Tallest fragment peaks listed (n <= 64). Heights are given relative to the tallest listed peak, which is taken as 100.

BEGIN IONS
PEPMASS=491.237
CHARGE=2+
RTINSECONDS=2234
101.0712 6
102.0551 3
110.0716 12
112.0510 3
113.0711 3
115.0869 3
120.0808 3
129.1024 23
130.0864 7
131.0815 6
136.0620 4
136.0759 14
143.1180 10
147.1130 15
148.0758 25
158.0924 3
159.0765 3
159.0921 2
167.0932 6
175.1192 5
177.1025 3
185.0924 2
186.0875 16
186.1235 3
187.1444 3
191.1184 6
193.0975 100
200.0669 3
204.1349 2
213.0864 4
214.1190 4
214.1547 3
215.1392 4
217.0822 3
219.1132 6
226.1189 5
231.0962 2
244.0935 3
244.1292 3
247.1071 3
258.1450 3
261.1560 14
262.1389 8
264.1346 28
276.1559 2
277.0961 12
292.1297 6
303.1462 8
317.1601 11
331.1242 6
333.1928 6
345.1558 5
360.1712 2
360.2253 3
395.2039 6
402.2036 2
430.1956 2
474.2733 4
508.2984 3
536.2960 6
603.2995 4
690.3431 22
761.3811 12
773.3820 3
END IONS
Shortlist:
#1 (+57.02)-YASENVNK, probable, 90%
Mods: carbamidomethylation on the N-terminus
Elemental formula: C41H64N12O16
Calculated mass: 980.4563 Da
Matched intensity: 55%
Bonds covered: 5 of 7
Neutral mass: 980.459 Da
Order not shown by the fragments: S3-N5
Peak labels: 102.0551 is Imm-E, 129.1024 is y1-H2O, 130.0864 is y1-NH3, 131.0815 is internal AS-CO, 136.0759 is Imm-Y, 147.1130 is y1, 159.0765 is internal AS, 186.1235 is internal NV-CO, 193.0975 is a1, 214.1190 is internal NV, 217.0822 is internal SE, 244.0935 is internal EN, 244.1292 is y2-NH3, 261.1560 is y2, 264.1346 is a2, 292.1297 is b2, 331.1242 is internal SEN, 360.2253 is y3, 430.1956 is internal SENV, 690.3431 is y6, 761.3811 is y7

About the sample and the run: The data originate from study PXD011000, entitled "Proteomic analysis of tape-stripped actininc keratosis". Taxonomy: Homo sapiens. Protease: trypsin. Note that the data were acquired on Q Exactive with HCD fragmentation.